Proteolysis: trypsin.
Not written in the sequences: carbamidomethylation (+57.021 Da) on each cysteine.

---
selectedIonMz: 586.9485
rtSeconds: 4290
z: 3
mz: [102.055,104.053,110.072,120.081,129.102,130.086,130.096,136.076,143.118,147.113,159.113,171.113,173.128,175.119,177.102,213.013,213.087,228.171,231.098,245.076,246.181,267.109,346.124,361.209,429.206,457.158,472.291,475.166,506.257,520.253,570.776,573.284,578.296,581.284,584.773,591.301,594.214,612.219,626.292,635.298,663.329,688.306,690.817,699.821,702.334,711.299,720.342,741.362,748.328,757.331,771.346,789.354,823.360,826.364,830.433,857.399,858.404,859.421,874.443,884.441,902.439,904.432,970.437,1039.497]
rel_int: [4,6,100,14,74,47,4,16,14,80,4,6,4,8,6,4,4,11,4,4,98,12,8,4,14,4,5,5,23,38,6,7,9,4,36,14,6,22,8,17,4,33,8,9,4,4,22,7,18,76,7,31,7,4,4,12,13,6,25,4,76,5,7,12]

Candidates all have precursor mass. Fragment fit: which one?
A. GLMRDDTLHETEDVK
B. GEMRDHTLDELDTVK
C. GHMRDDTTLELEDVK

A = GLMRDDTLHETEDVK. Ion matches (b and y): 18 for A, 3 for B and 6 for C.

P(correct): 99%
Assigned peaks:
102.055 imm E
104.053 imm M
110.072 imm H
129.102 y1-H2O
130.086 y1-NH3
143.118 a2
147.113 y1
171.113 b2
213.087 internal-ET-H2O
228.171 y2-H2O
231.098 internal-ET
245.076 internal-ED
246.181 y2
267.109 internal-HE
346.124 internal-TED
361.209 y3
429.206 y7++
475.166 internal-ETED
520.253 b9++
573.284 b5
584.773 b10++
591.301 y5
626.292 b11-H2O++
635.298 b11++
688.306 b6
690.817 b12-H2O++
699.821 b12++
702.334 y6-H2O
720.342 y6
748.328 b13-H2O++
757.331 b13++
771.346 b7-H2O
789.354 b7
857.399 y7
858.404 y7 isotope
874.443 a8
902.439 b8
1039.497 b9